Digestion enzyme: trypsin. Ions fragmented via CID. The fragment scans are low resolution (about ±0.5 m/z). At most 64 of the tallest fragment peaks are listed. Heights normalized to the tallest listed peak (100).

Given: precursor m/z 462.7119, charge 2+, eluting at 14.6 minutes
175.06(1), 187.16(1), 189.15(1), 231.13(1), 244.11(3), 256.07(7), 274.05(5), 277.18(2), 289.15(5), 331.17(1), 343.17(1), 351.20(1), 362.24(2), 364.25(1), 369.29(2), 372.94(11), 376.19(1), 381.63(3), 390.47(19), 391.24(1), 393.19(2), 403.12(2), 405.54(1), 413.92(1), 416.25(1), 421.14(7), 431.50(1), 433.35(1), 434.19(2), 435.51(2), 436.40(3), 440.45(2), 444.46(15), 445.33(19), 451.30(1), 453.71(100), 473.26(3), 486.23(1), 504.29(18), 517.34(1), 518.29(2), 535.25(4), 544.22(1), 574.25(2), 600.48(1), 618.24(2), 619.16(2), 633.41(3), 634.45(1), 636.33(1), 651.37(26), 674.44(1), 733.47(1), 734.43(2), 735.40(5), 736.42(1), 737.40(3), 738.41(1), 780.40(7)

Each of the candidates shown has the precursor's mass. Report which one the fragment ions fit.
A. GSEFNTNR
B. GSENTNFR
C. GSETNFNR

GSEFNTNR (A).

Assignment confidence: 99%
Fragment matches: 256.07 b_3-H2O+, 274.05 b_3+, 289.15 y_2+, 390.47 y_6++ or y_3+, 393.19 a_4+, 403.12 b_4-H2O+, 421.14 b_4+, 434.19 y_7++, 453.71 precursor-H2O++, 504.29 y_4+, 535.25 b_5+, 618.24 b_6-H2O+, 633.41 y_5-H2O+, 634.45 y_5-H2O+ isotope, 651.37 y_5+, 780.40 y_6+